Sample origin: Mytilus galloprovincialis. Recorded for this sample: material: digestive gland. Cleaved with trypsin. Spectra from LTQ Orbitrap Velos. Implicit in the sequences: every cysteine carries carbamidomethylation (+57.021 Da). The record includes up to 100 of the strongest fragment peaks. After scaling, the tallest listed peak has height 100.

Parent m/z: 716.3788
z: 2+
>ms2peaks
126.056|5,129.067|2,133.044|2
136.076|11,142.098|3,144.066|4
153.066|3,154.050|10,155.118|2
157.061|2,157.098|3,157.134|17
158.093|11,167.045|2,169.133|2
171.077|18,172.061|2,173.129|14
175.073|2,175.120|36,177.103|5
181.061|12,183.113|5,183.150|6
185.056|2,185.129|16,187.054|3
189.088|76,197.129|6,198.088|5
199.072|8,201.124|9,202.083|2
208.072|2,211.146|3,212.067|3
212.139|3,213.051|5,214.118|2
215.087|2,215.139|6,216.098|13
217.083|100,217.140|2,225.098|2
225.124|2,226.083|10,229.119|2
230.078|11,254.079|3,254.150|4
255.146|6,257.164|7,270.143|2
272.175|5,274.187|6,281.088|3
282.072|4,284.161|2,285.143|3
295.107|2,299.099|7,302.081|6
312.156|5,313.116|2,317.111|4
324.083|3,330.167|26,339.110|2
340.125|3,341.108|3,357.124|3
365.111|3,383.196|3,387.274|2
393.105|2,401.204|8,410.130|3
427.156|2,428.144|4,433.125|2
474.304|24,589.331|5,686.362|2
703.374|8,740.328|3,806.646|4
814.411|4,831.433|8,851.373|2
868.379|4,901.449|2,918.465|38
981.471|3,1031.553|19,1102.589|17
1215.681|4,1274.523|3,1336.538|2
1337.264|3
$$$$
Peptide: SEIALSQNDSIVR - almost certain
Calculated mass: 1430.7365 Da
Matched intensity: 67%
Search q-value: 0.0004
Protein match: Arp2/3 complex 41 kDa subunit (MGAL_10B001412, A0A8B6FA18)
Residues: 22-34
Protein's organism: Mytilus galloprovincialis
Observed mass: 1430.743 Da
Order not fixed by the main ion series: S1-E2
Ion assignments: 175.120: y1 | 274.187: y2 | 387.274: y3 | 474.304: y4 | 589.331: y5 | 703.374: y6 | 831.433: y7 | 918.465: y8 | 1031.553: y9 | 1102.589: y10 | 1215.681: y11 | 217.083: b2 | 330.167: b3 | 401.204: b4 | 158.093: y1-NH3 | 257.164: y2-NH3 | 814.411: y7-NH3 | 901.449: y8-NH3 | 199.072: b2-H2O | 312.156: b3-H2O | 383.196: b4-H2O | 189.088: a2 | 157.134: int(IA-CO) | 173.129: int(LS-CO) | 183.113: int(LS-H2O) | 185.129: int(IA) | 198.088: int(SQ-H2O) | 201.124: int(LS) | 202.083: int(ND-CO) | 216.098: int(SQ) | 230.078: int(ND) | 299.099: int(NDS-H2O) | 317.111: int(NDS)